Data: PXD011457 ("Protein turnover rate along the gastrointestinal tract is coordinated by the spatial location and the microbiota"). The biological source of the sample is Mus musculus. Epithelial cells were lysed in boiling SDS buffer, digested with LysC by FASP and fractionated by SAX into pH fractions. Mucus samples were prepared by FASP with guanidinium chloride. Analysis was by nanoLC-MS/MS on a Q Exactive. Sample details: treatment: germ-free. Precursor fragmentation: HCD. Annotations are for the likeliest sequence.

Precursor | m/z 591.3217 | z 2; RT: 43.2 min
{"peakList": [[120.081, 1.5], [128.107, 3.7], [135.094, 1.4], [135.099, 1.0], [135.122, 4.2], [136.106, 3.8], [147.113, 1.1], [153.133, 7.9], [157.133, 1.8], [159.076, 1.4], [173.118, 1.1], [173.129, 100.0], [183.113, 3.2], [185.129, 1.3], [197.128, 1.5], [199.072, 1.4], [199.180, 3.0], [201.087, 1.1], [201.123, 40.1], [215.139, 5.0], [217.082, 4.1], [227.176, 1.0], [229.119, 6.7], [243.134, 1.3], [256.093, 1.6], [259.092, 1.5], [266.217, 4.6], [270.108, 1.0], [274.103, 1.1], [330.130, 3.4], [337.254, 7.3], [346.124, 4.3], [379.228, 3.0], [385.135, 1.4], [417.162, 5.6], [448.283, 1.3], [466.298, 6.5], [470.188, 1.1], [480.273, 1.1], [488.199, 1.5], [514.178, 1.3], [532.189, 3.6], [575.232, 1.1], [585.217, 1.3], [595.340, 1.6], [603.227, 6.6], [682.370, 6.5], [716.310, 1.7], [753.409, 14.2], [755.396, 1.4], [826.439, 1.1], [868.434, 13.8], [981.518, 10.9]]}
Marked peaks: 153.13 y1 | 266.22 y2 | 337.25 y3 | 466.30 y4 | 595.34 y5 | 682.37 y6 | 753.41 y7 | 868.43 y8 | 981.52 y9 | 201.12 b2 | 135.12 y1-H2O | 136.11 y1-NH3 | 448.28 y4-H2O | 183.11 b2-H2O | 173.13 a2 | 157.13 internal AI-CO | 159.08 internal AS | 185.13 internal AI | 199.07 internal SE-H2O | 199.18 internal LL-CO | 201.09 internal EA | 217.08 internal SE | 227.18 internal LL | 229.12 internal LD | 256.09 internal DAS-H2O | 259.09 internal EE | 274.10 internal DAS | 330.13 internal EEA | 346.12 internal SEE | 417.16 internal ASEE
Sequences that fit:
  SLLDASEEAIK[+6.0201], probability 99%
Mods: a heavy SILAC label on K11
Monoisotopic mass: 1180.6283 Da
Mass error: +0.5 ppm
Matched intensity: 86%
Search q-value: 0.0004
Organism: Mus musculus
Neutral mass: 1180.629 Da
Order not shown by the fragments: S1-L2